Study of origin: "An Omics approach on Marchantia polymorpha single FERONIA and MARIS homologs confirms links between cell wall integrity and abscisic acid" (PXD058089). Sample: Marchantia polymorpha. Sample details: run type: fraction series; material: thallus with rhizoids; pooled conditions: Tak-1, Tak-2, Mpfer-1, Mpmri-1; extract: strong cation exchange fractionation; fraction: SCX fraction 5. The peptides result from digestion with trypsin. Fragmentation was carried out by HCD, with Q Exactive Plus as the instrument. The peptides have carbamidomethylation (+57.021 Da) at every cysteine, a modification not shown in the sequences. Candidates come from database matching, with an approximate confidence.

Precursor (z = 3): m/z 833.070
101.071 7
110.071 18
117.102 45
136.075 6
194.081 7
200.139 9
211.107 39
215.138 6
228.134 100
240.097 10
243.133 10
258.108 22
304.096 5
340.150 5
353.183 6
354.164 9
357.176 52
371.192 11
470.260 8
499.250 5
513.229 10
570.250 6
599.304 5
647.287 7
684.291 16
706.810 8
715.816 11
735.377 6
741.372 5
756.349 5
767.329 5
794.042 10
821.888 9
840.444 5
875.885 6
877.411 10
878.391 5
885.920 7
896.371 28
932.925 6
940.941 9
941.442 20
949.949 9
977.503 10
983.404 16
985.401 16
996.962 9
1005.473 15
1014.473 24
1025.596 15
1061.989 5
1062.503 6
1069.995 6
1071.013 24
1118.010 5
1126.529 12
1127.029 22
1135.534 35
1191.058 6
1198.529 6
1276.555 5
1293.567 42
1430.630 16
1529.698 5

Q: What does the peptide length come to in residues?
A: The peptide has 22 residues.

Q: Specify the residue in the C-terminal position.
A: Leucine or isoleucine [L/I].

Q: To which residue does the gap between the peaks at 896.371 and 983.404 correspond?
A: The spacing of 87.033 matches serine (S), whose residue mass is 87.032.

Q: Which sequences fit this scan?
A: VQELEQQLVHPNVSPDNGHDEL [very high]

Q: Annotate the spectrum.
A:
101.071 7 imm. Q
110.071 18 imm. H
117.102 45 unknown
136.075 6 unknown
194.081 7 unknown
200.139 9 a2
211.107 39 b2-NH3
215.138 6 unknown
228.134 100 b2
240.097 10 QE-H2O internal
243.133 10 y2-H2O
258.108 22 QE internal
304.096 5 unknown
340.150 5 b3-NH3
353.183 6 QEL-H2O internal
354.164 9 unknown
357.176 52 b3
371.192 11 QEL internal
470.260 8 b4
499.250 5 LEQQ internal
513.229 10 y4
570.250 6 y5
599.304 5 b5
647.287 7 y12^2+
684.291 16 y6
706.810 8 y13-H2O^2+
715.816 11 y13^2+
735.377 6 unknown
741.372 5 unknown
756.349 5 y14-H2O^2+
767.329 5 unknown
794.042 10 unknown
821.888 9 y15^2+
840.444 5 unknown
875.885 6 unknown
877.411 10 y16-NH3^2+
878.391 5 unknown
885.920 7 y16^2+
896.371 28 y8
932.925 6 unknown
940.941 9 y17-H2O^2+
941.442 20 y17-NH3^2+
949.949 9 y17^2+
977.503 10 unknown
983.404 16 y9
985.401 16 unknown
996.962 9 unknown
1005.473 15 y18-H2O^2+
1014.473 24 y18^2+
1025.596 15 unknown
1061.989 5 unknown
1062.503 6 y19-NH3^2+
1069.995 6 unknown
1071.013 24 y19^2+
1118.010 5 unknown
1126.529 12 y20-H2O^2+
1127.029 22 y20-NH3^2+
1135.534 35 y20^2+
1191.058 6 y21-NH3^2+
1198.529 6 unknown
1276.555 5 unknown
1293.567 42 y12
1430.630 16 y13
1529.698 5 y14

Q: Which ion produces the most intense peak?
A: m/z: 228.134 | Ion: b2 | Description: the first 2 residues (VQ), charge 1+

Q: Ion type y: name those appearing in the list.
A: y4, y5, y6, y8, y9, y12, y13, y14, y15, y16, y17, y18, y19 and y20.

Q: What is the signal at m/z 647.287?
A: The peak at m/z 647.287 is the ion y12^2+, which here means the last 12 residues (PNVSPDNGHDEL), charge 2+.

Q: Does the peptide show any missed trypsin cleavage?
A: Zero.